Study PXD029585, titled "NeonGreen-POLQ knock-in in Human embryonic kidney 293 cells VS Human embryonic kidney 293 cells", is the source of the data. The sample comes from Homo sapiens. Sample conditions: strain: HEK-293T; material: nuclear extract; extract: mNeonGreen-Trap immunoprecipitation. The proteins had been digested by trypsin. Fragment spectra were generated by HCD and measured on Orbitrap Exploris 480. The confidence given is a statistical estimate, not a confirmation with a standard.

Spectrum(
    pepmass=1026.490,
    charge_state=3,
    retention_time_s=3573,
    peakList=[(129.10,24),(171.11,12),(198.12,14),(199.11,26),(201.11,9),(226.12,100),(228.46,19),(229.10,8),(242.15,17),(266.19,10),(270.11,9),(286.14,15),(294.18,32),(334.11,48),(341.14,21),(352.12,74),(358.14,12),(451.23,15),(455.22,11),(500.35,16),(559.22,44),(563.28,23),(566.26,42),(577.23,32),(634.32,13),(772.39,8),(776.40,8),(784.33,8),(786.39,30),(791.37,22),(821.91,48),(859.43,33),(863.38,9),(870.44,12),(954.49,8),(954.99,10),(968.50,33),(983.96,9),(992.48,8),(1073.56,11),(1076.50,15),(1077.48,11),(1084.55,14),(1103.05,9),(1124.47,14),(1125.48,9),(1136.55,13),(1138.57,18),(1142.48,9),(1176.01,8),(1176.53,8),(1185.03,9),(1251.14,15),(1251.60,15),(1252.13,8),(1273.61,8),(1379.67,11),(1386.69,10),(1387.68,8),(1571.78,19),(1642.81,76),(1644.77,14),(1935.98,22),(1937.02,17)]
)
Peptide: TPAQLAGHMQTHLGGAAPPVPGDAPQPQPTC(diox) [uncertain]
Observed mass: 3076.448 Da
Fragment ions:
| m/z | ion |
|---|---|
| 171.11 | a2 |
| 198.12 | internal PQ-CO |
| 199.11 | b2 |
| 226.12 | internal PQ |
| 242.15 | a3 |
| 270.11 | internal PGD |
| 294.18 | internal PPV |
| 334.11 | y3-H2O |
| 341.14 | internal PGDA |
| 352.12 | y3 |
| 451.23 | internal PQPQ |
| 559.22 | y5-H2O |
| 563.28 | internal PPVPGD |
| 566.26 | internal PGDAPQ |
| 577.23 | y5 |
| 776.40 | b8 |
| 784.33 | y7-H2O |
| 786.39 | b16²⁺ |
| 821.91 | b17²⁺ |
| 870.44 | b18²⁺ |
| 968.50 | b20²⁺ |
| 1077.48 | y22-NH3²⁺ |
| 1103.05 | b23²⁺ |
| 1124.47 | y11-H2O |
| 1136.55 | b11 |
| 1138.57 | b24²⁺ |
| 1142.48 | y11 |
| 1251.14 | b26²⁺ |
| 1273.61 | b12 |
| 1386.69 | b13 |
| 1571.78 | b16 |
| 1642.81 | b17 |
| 1935.98 | b20 |